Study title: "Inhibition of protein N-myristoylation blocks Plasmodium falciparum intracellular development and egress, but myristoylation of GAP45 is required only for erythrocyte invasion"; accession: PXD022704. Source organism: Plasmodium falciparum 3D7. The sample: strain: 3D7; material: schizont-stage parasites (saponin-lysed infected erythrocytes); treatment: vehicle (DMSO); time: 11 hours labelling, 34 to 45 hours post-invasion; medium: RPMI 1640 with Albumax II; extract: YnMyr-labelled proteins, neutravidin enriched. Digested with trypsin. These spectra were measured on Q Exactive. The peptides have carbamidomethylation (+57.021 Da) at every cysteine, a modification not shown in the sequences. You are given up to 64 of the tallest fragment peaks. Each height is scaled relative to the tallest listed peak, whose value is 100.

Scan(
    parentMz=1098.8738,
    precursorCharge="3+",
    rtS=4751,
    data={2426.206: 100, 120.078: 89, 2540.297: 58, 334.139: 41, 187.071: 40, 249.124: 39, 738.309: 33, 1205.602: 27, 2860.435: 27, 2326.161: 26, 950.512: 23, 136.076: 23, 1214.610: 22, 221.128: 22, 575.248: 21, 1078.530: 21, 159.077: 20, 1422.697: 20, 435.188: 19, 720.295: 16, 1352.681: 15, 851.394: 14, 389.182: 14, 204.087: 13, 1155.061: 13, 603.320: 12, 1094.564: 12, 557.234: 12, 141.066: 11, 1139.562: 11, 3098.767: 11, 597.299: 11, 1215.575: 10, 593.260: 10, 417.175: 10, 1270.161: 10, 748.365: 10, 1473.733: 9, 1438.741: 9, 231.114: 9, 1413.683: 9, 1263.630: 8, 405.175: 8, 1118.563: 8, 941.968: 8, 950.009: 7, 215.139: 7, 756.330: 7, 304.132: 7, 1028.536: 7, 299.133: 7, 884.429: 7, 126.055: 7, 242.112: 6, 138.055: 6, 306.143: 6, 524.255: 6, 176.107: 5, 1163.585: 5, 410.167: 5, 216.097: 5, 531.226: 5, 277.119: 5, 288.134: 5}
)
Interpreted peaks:
2426.206  y23+
334.139  b3+
187.071  b2+
249.124  internal FT
738.309  b7-H2O+
2860.435  y27+
136.076  Imm-Y
221.128  internal FT-CO
575.248  b6-H2O+
159.077  a2+
435.188  b4+
851.394  b8-H2O+
1094.564  y10+
593.260  b6+
417.175  b4-H2O+
1270.161  y24++
1438.741  y13+
231.114  internal FT-H2O
1413.683  b14+
1118.563  y21-H2O++
215.139  internal IT
756.330  b7+
884.429  y8+
306.143  a3+
1163.585  y11-H2O+
216.097  internal NT
277.119  internal EF
Possible identities:
1) GEFTGTYITAVTATSNEIKESPLHGTQNTIN [fairly confident, 90%]
Formula: C142H224N38O52
Precursor mass error: -1.7 ppm
Share of listed intensity explained: 48%
Cleavages seen: 10 of 30
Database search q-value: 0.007
Protein's organism: Gallus gallus
Precursor neutral mass: 3293.600 Da
Peptide ends: one end was not made by the enzyme